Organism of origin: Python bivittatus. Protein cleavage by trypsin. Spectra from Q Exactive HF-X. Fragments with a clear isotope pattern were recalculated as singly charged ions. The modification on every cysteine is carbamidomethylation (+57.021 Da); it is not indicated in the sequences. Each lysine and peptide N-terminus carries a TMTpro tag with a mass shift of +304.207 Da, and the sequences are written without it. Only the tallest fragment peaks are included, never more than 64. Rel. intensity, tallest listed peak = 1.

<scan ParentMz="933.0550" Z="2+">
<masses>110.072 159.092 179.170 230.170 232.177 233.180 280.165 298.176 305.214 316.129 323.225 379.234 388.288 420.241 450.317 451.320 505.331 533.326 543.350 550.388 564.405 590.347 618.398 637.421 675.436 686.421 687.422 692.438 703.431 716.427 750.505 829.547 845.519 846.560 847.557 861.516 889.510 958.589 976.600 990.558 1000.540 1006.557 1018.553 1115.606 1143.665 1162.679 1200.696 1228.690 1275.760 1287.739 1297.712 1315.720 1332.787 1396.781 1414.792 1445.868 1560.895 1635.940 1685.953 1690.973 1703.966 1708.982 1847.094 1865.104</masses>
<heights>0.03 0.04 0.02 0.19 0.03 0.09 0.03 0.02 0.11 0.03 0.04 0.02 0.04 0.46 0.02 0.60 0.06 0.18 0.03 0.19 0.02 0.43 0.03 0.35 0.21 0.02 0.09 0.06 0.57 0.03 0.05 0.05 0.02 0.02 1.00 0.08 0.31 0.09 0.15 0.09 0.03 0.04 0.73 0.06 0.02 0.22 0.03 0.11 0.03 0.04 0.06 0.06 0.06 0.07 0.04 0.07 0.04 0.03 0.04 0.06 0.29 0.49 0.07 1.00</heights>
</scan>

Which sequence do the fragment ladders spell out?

Precursor neutral mass is 1864.095 Da (m/z 933.0550, charge state 2+).

y series, C-terminal residue first, counted from water plus a proton (19.018):
y1 451.320: +432.302 = K(+304.21)
y2 550.388: +99.068 = V
y3 637.421: +87.033 = S
y4 750.505: +113.084 = L/I
y5 847.557: +97.052 = P
y6 976.600: +129.043 = E
y7 1162.679: +186.079 = W
y8 1275.760: +113.081 = L/I
y9 1332.787: +57.027 = G
y10 1445.868: +113.081 = L/I
Remaining mass between the last y ion and MH+: 419.23 = D with the terminal +304.21

From a start of one proton (1.007), the b ions read from the N-terminal end:
b1 420.241: +419.234 = D with the terminal +304.21
b2 533.326: +113.085 = L/I
b3 590.347: +57.021 = G
b4 703.431: +113.084 = L/I
b5 889.510: +186.079 = W
b6 1018.553: +129.043 = E
b7 1115.606: +97.053 = P
b8 1228.690: +113.084 = L/I
b9 1315.720: +87.030 = S
b10 1414.792: +99.072 = V
From: last b ion; to: whole peptide (MH+ - H2O); difference: 432.30 = K(+304.21)

The peptide DLGIWEPLSVK is the match, with a theoretical mass of 1864.096 Da. The masses do not tell L from I, so that choice is not read from the ladders.

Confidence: confident, 99%
Peak identities: {"451.320": "y1 +K", "550.388": "y2 +V", "637.421": "y3 +S", "750.505": "y4 +L", "847.557": "y5 +P", "976.600": "y6 +E", "1162.679": "y7 +W", "1275.760": "y8 +I", "1332.787": "y9 +G", "1445.868": "y10 +L", "420.241": "b1 +D", "533.326": "b2 +L", "590.347": "b3 +G", "703.431": "b4 +I", "889.510": "b5 +W", "1018.553": "b6 +E", "1115.606": "b7 +P", "1228.690": "b8 +L", "1315.720": "b9 +S", "1414.792": "b10 +V", "829.547": "y5-H2O", "958.589": "y6-H2O", "1000.540": "b6-H2O", "1297.712": "b9-H2O", "1396.781": "b10-H2O", "505.331": "a2", "675.436": "a4", "861.516": "a5", "990.558": "a6", "1200.696": "a8", "1865.104": "p", "280.165": "int PLS-H2O", "298.176": "int PLS", "316.129": "int WE", "159.092": "W immonium", "305.214": "tag ion"}